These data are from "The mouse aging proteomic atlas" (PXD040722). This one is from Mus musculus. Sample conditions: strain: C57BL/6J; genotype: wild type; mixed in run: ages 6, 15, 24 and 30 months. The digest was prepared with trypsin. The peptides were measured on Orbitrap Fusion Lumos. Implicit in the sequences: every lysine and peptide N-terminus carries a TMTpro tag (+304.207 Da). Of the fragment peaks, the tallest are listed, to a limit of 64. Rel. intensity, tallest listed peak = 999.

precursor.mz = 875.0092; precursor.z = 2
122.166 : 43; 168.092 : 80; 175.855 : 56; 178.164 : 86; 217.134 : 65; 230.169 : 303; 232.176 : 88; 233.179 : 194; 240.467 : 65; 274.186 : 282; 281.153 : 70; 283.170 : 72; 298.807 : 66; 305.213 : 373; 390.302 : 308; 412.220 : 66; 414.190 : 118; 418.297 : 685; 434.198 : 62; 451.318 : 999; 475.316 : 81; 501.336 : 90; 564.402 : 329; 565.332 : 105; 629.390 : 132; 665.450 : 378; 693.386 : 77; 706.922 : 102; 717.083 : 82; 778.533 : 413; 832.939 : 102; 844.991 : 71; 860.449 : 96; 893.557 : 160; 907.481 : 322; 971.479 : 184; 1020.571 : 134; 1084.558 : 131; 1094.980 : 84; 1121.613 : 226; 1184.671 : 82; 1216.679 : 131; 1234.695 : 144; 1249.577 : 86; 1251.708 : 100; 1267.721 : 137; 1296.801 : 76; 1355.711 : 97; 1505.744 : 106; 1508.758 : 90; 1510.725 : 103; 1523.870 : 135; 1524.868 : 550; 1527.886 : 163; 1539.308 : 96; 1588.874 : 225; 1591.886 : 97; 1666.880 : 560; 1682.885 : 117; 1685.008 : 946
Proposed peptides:
1. LM[Oxidation]QYDITIK - 99%
Chemical formula: C67[13C]14H135N13[15N]4O22S
Calculated mass: 1748.0039 Da
Precursor error: -0.1 ppm
Bond coverage: 8 of 8
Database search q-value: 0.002
Protein match: Inter-alpha-trypsin inhibitor heavy chain H1 (Itih1, Q61702)
Neutral mass: 1748.004 Da
Stretches of unproven order: none
Peak annotations: {"305.213": "whole tag", "390.302": "a1", "418.297": "b1", "451.318": "y1", "501.336": "b2-CH4SO", "564.402": "y2", "565.332": "b2", "629.390": "b3-CH4SO", "665.450": "y3", "693.386": "b3", "778.533": "y4", "893.557": "y5", "907.481": "b5-CH4SO", "971.479": "b5", "1020.571": "b6-CH4SO", "1084.558": "b6", "1121.613": "b7-CH4SO", "1184.671": "y7", "1234.695": "b8-CH4SO", "1267.721": "y8-CH4SO"}